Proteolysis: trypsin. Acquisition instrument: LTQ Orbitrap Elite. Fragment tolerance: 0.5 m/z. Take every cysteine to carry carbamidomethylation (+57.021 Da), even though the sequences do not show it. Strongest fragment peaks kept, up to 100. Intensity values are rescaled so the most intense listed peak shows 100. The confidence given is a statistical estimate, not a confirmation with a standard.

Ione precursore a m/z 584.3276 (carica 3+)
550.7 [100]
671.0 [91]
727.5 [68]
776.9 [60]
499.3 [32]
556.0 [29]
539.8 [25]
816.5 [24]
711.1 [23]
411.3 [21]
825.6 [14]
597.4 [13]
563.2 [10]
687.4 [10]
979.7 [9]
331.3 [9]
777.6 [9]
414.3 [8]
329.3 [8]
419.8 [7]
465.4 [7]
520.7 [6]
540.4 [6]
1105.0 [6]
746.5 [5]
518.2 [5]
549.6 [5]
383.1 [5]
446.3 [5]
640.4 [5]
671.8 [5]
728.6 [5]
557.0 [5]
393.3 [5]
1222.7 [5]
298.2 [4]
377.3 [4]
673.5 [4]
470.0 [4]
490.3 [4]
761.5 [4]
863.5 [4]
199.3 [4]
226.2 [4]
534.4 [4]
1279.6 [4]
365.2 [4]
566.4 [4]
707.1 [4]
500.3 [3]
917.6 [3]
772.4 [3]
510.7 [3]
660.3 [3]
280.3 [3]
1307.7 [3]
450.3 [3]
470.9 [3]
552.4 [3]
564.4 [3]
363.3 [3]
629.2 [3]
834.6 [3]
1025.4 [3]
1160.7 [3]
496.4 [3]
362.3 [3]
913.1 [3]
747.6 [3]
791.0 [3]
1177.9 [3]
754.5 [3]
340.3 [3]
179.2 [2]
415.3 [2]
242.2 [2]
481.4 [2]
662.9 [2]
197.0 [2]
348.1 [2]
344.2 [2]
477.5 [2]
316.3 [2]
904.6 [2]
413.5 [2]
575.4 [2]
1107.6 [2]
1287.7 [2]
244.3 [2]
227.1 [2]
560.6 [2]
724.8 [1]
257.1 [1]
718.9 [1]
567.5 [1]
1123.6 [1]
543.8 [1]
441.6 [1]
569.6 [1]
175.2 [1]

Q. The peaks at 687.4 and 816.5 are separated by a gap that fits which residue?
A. It works out to 129.1, which fits glutamate (E) (residue mass 129.0).

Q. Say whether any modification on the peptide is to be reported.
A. No modifications to list.

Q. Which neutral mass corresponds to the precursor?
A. A neutral mass of 1749.961 Da follows from (m/z − 1.00728) × 3.

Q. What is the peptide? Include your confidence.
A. TPVLFDVYEIKDAIK 0.99

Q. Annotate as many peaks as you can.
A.
331.3,y3
446.3,y4
687.4,y6
816.5,y7
979.7,y8
490.3,y8++
539.8,y9++
597.4,y10++
671.0,y11++
727.5,y12++
776.9,y13++
825.6,y14++
550.7,y14+++
199.3,b2
298.2,b3
411.3,b4
673.5,b6
772.4,b7
711.1,b12++
746.5,b13++
242.2,y2-H2O
393.3,b4-H2O
754.5,b7-H2O

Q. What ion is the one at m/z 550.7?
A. The peak at m/z 550.7 is the ion y14+++, which here means the last 14 residues (PVLFDVYEIKDAIK), charge 3+.

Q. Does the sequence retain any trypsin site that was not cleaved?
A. 1 missed: after K11.

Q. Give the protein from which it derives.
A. Annexin (A0A8C0TV50), residues 615 to 629; number of other genes with the same peptide: 9.

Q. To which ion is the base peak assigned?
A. m/z 550.7 corresponds to y14+++, i.e. the last 14 residues (PVLFDVYEIKDAIK), charge 3+.